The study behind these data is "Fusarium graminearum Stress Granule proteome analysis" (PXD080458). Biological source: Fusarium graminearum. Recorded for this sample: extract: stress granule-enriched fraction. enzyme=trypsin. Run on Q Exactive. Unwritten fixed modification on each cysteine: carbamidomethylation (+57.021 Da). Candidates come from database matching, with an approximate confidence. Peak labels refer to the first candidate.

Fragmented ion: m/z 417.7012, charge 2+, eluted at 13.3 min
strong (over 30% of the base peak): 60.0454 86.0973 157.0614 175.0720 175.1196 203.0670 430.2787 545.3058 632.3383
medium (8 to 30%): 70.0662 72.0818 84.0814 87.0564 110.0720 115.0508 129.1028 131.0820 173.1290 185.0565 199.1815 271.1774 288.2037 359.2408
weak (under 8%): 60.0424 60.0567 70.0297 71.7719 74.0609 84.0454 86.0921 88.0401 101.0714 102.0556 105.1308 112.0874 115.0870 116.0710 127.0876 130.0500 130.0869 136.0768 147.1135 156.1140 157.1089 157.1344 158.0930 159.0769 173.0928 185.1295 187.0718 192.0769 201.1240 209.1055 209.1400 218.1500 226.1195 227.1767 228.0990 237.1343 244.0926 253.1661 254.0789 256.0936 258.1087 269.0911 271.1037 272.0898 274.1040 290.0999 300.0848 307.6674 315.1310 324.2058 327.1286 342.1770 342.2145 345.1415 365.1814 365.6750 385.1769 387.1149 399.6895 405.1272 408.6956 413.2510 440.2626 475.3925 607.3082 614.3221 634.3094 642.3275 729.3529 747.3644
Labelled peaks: {"175.12": "y1+ +R", "288.20": "y2+ +L", "359.24": "y3+ +A", "430.28": "y4+ +A", "545.31": "y5+ +D", "632.34": "y6+ +S", "747.36": "y7+ +D", "203.07": "b2+ +SD", "290.10": "b3+ +S", "405.13": "b4+ +D", "157.11": "y1-H2O+", "158.09": "y1-NH3+", "271.18": "y2-NH3+", "342.21": "y3-NH3+", "413.25": "y4-NH3+", "614.32": "y6-H2O+", "307.67": "y6-H2O++", "729.35": "y7-H2O+", "365.18": "y7-H2O++", "365.68": "y7-NH3++", "185.06": "b2-H2O+", "272.09": "b3-H2O+", "387.11": "b4-H2O+", "60.05": "a1+", "175.07": "a2+", "408.70": "prec-H2O++", "157.13": "int(AL-CO)", "159.08": "int(DA-CO)", "185.13": "int(AL)", "187.07": "int(DA)", "256.09": "int(SDA-H2O)", "258.11": "int(DAA)", "274.10": "int(SDA)", "345.14": "int(SDAA)", "86.10": "immonium L/I", "88.04": "immonium D", "112.09": "immonium R-NH3"}
ID: SDSDAALR 99%
Chemical formula: C32H55N11O15
Theoretical neutral mass: 833.3879 Da
Precursor mass error: -0.1 ppm
Bonds covered: 7 of 7
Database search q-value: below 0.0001
Measured neutral mass: 833.388 Da